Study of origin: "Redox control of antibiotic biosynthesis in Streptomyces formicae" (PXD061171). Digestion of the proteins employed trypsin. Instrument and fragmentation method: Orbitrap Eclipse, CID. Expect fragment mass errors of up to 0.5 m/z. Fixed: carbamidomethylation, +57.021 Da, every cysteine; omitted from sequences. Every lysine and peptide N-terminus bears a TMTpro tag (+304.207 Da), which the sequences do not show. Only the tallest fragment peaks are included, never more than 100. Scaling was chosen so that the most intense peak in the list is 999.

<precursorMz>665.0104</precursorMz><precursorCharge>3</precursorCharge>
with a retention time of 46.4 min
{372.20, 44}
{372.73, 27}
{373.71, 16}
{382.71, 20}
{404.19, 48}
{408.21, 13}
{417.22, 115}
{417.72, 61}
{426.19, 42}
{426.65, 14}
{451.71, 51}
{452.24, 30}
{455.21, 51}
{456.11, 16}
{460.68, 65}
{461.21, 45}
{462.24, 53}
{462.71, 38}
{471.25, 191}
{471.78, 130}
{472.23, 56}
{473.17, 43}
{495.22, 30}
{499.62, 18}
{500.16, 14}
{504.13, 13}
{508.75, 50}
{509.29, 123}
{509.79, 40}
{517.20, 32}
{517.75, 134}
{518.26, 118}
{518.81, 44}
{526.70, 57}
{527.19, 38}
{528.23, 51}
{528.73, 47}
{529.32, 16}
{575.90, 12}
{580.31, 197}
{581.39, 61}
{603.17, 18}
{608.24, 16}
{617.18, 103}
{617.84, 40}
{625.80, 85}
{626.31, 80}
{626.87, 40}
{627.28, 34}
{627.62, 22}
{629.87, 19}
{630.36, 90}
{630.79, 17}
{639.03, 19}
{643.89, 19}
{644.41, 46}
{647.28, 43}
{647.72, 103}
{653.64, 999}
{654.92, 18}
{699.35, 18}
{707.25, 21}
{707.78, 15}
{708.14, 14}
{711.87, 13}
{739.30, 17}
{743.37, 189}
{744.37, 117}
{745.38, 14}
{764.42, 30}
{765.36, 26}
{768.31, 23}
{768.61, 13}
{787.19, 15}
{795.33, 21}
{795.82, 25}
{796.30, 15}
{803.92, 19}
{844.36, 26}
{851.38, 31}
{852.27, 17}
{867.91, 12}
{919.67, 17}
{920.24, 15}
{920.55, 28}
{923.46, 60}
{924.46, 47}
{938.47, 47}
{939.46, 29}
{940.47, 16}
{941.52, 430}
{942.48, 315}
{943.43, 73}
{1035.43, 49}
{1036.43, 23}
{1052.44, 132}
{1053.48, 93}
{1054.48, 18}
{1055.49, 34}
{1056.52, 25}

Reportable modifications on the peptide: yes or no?
No reportable modification.

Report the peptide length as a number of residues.
Residue count: 17.

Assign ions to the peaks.
404.19 -> y4, 517.20 -> y5, 743.37 -> y7, 844.36 -> y8, 941.52 -> y9, 471.25 -> y9++, 1055.49 -> y10, 528.23 -> y10++, 580.31 -> b3, 764.42 -> b5, 851.38 -> b6, 938.47 -> b7, 1052.44 -> b8, 625.80 -> b10++, 461.21 -> b2-H2O, 517.75 -> b8-H2O++, 581.39 -> b3 isotope, 744.37 -> y7 isotope, 852.27 -> b6 isotope, 939.46 -> b7 isotope, 942.48 -> y9 isotope, 1053.48 -> b8 isotope, 1056.52 -> y10 isotope

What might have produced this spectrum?
SSTPSSSNPTPEIGTAR (prob. 0.99)